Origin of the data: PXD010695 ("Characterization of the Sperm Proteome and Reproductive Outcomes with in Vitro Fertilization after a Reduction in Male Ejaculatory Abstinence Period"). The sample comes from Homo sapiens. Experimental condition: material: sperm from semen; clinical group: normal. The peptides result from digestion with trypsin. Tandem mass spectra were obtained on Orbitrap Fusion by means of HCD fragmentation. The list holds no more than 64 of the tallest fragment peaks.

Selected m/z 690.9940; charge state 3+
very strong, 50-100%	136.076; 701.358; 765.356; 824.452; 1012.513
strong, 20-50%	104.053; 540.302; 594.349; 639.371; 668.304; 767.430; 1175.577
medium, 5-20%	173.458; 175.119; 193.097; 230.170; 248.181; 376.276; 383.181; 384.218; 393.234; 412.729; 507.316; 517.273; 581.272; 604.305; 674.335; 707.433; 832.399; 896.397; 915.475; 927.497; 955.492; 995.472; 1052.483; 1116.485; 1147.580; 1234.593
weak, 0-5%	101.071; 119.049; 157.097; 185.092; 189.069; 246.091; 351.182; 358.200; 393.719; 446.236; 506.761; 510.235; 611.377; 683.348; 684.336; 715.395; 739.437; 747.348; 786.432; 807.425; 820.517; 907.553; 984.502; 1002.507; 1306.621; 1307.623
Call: [TMT6plex]-YFVQGMGYMPSASM[Oxidation]TR
Conf.: 99%
Next best: nothing close
Modifications: a TMT 6/10/11-plex tag on the N-terminus and oxidation on M14; Molecular formula: C88[13C]4H140N21[15N]O26S3; Calculated mass: 2069.9576 Da; Error: +1.2 ppm; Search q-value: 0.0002; Precursor neutral mass: 2069.960 Da; Order not fixed by the main ion series: S13-T15
Fragment ions:
101.07  Q immonium
104.05  M immonium
136.08  Y immonium
157.10  internal-PS-CO
175.12  y1
185.09  internal-PS
189.07  internal-GM
230.17  cleaved tag
246.09  internal-GMG
351.18  y7-CH4SO++
383.18  y7++
393.23  b1
446.24  y4-CH4SO
510.24  y4
517.27  y5-CH4SO
540.30  b2
581.27  y5
604.31  y6-CH4SO
611.38  a3
639.37  b3
668.30  y6
701.36  y7-CH4SO
739.44  a4
747.35  y7-H2O
765.36  y7
767.43  b4
807.43  b5-NH3
824.45  b5
832.40  y8-CH4SO
896.40  y8
927.50  a6
955.49  b6
1012.51  b7
1052.48  y10-CH4SO
1116.49  y10
1147.58  a8
1175.58  b8
1306.62  b9
1307.62  b9 13C